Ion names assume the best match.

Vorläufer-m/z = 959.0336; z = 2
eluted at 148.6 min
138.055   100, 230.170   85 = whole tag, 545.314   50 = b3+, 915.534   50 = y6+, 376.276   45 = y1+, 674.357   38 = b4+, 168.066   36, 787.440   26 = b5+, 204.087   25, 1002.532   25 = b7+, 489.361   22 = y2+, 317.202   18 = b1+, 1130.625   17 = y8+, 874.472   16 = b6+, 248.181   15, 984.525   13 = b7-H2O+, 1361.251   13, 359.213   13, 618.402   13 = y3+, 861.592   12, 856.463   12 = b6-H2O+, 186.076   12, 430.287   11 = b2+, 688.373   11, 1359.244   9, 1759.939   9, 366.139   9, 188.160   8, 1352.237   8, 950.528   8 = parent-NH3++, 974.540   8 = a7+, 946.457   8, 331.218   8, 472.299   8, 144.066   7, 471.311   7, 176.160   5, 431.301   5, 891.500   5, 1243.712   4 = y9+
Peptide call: (tmt)-SLDEISQPAQ(deam)ELK(tmt)
Chance of being right: 95%
Chemical formula: C78[13C]8H143N17[15N]2O29; Monoisotopic mass: 1916.0508 Da; Matched intensity: 58%; Backbone bonds with an ion: 10 of 12; Source protein: Collagen alpha-3(VI) chain (COL6A3, P12111); Location: 561-573; Protein's organism: Homo sapiens; Measured neutral mass: 1916.053 Da

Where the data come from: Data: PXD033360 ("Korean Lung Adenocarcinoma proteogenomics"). The sample originates from Homo sapiens. Conditions of this sample: material: lung tissue; clinical group: never-smoker lung adenocarcinoma without EGFR or ALK alteration; extract: tryptic peptides, high-pH reversed-phase fraction, global proteome; fraction: 22. Peptides were produced with trypsin as the protease. Run on Q Exactive, fragmented with HCD.